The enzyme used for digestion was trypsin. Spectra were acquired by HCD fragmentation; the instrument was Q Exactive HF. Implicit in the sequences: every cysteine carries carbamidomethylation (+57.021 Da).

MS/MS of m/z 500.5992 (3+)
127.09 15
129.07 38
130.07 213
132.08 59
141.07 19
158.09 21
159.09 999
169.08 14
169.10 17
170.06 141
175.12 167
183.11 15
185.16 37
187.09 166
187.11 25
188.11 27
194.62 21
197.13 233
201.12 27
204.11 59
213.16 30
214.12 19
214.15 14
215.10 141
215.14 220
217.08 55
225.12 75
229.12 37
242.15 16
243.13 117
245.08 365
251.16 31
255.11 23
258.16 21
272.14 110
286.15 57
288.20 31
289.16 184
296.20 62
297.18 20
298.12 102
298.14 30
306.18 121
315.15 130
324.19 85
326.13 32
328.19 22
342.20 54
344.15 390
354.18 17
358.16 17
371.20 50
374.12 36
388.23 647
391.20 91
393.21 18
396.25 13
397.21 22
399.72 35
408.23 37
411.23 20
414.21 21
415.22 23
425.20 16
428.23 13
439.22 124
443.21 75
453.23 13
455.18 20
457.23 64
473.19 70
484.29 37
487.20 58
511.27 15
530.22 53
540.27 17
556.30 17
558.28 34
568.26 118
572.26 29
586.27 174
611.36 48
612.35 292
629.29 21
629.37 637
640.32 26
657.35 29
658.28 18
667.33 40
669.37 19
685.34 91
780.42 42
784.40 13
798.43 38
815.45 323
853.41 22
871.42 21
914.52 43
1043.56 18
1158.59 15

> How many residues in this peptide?
Length: 12 residues.

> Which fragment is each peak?
159.09 = imm(W) | 388.23 = y3 | 629.37 = y5 | 344.15 = int(VDE) | 245.08 = int(DE) | 815.45 = y6 | 612.35 = y5-NH3 | 215.14 = a2 | 289.16 = y2 | 586.27 = b5 | 175.12 = y1 | 215.10 = int(VD) | 315.15 = int(WQ) | 439.22 = b4-H2O | 568.26 = b5-H2O | 243.13 = b2 | 272.14 = y2-NH3 | 685.34 = b6 | 324.19 = b3-H2O | 443.21 = int(VDEV) | 225.12 = b2-H2O | 457.23 = b4 | 286.15 = int(VW) | 217.08 = int(DE-CO) | 342.20 = b3 | 530.22 = int(DEVW) | 371.20 = y3-NH3 | 914.52 = y7 | 667.33 = b6-H2O | 798.43 = y6-NH3 | 185.16 = int(LV-CO) | 484.29 = y4-NH3 | 229.12 = int(EV) | 408.23 = y6^2 | 399.72 = y6-NH3^2 | 558.28 = a5 | 326.13 = int(VDE-H2O) | 251.16 = y4^2 | 213.16 = int(LV) | 657.35 = a6 | 201.12 = int(EV-CO) | 187.11 = int(VD-CO) | 328.19 = int(LVD) | 853.41 = b7-H2O | 871.42 = b7 | 258.16 = int(VW-CO) | 194.62 = y3^2 | 414.21 = int(VWQ) | 158.09 = y1-NH3 | 214.12 = int(VN) | 1043.56 = y8 | 242.15 = int(QI) | 1158.59 = y9 | 214.15 = int(QI-CO) | 428.23 = int(WQI)

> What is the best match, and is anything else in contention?
1) ELVDEVWQIVNR (prob. 99%)

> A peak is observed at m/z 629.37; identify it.
m/z 629.37 is due to y5, that is, the last 5 residues (QIVNR), charge 1+.

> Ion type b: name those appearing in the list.
b2, b3, b4, b5, b6 and b7.